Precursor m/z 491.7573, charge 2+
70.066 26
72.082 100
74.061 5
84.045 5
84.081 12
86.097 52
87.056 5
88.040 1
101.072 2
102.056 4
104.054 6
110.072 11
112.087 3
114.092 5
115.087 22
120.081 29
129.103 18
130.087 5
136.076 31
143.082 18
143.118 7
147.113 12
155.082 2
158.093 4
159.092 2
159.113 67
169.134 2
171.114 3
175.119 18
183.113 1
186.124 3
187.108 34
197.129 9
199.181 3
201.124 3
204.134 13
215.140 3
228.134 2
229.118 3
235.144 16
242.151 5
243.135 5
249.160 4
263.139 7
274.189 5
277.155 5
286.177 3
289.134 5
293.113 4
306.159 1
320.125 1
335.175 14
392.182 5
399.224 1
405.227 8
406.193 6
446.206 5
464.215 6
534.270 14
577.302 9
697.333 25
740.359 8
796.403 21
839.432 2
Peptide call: SVVYEVMR
Reliability: 0.95
Monoisotopic mass: 981.4954 Da | Mass error: +4.8 ppm | Bond coverage: 6 of 7 | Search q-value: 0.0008 | Protein match: Allene oxide synthase, chloroplastic-like (CYP74A1, I1KKQ1) | Taxon: Glycine max | Order taken from the database: S1-V2
Peak identities: imm(V) (72.082), a2 (159.113), b2 (187.108), imm(Y) (136.076), y5 (697.333), y6 (796.403), y1 (175.119), int. VY-CO (235.144), y4 (534.270), y3 (405.227), int. VY (263.139), imm(M) (104.054), y2-NH3 (289.134), imm(E-H2O) (84.045), int. VYE (392.182), int. YE (293.113), imm(E) (102.056), y1-NH3 (158.093), int. EV-CO (201.124), imm(R-NH3) (112.087), int. EV (229.118), b3 (286.177), y2 (306.159)
Probable co-eluting peptide: AAVYLEMGK, 2+, precursor 491.26. Ions: b2 (143.082), y1 (147.113), y2 (204.134), b3 (242.151), y3 (335.175), y4 (464.215), y5 (577.302), y7 (839.432)

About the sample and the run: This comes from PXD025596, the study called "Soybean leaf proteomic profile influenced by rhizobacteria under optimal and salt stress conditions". The biological material was derived from Glycine max. The sample: material: leaf; setting: growth chamber, vermiculite; time: 28 days after planting. Digest: trypsin. Tandem mass spectra were obtained on Q Exactive HF.